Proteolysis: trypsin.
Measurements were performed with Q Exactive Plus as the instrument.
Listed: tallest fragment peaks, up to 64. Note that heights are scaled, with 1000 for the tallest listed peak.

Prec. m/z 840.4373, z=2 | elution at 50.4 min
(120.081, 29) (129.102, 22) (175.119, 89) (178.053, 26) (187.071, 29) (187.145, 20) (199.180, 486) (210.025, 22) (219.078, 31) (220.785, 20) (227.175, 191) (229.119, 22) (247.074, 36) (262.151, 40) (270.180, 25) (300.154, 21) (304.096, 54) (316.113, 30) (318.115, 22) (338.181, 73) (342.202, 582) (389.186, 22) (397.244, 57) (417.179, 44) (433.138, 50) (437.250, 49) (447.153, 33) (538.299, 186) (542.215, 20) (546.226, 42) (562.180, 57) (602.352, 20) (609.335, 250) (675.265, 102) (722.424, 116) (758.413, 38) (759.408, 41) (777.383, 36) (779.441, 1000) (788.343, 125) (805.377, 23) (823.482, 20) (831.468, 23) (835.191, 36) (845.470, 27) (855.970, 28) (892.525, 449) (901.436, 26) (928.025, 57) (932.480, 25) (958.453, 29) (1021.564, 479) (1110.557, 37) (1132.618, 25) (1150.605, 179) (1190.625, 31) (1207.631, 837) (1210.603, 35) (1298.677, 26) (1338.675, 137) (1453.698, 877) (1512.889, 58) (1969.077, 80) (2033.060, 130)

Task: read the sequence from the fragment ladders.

The precursor at m/z 840.4373, charge 2+, has a neutral mass of 1678.860 Da.

y-ion series, C-terminus onward, starting at 19.018 (water plus a proton):
y1 175.119: +156.101 = R
y2 338.181: +163.062 = Y
y3 437.250: +99.069 = V
y4 538.299: +101.049 = T
y5 609.335: +71.036 = A
y6 722.424: +113.089 = L/I
y7 779.441: +57.017 = G
y8 892.525: +113.084 = L/I
y9 1021.564: +129.039 = E
y10 1150.605: +129.041 = E
y11 1207.631: +57.026 = G
y12 1338.675: +131.044 = M
y13 1453.698: +115.023 = D
Whole peptide (MH+) minus the last y ion: 226.17 = a mass that would fit L/I + L/I

b-ion ladder, read starting at the N-terminus, from a single proton (1.007):
b2 227.175: +226.168 = a mass that would fit L/I + L/I
b3 342.202: +115.027 = D
b? 788.343: +446.141 = an unassigned stretch
b? 901.436: +113.093 = L/I
b? 958.453: +57.017 = G

These steps get as far as (226.168 Da)DMGEELGLATVYR, leaving the gaps open. I and L are not distinguished.

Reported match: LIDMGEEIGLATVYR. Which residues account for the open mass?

- LI: calculated 226.168, observed 226.168
Whole peptide: calculated 1678.860 Da, measured 1678.860.

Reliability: 99%
Fragment annotation:
mz,ion
175.12,y(1)
338.18,y(2)
437.25,y(3)
538.30,y(4)
609.34,y(5)
722.42,y(6)
779.44,y(7)
892.53,y(8)
1021.56,y(9)
1150.61,y(10)
1207.63,y(11)
1338.68,y(12)
1453.70,y(13)
227.18,b(2)
342.20,b(3)
788.34,b(7)
901.44,b(8)
958.45,b(9)
199.18,a(2)
187.07,internal GE
219.08,internal DM-CO
229.12,internal ID
247.07,internal DM
300.15,internal EIG
304.10,internal DMG
316.11,internal GEE
417.18,internal IDMG
433.14,internal DMGE
447.15,internal MGEE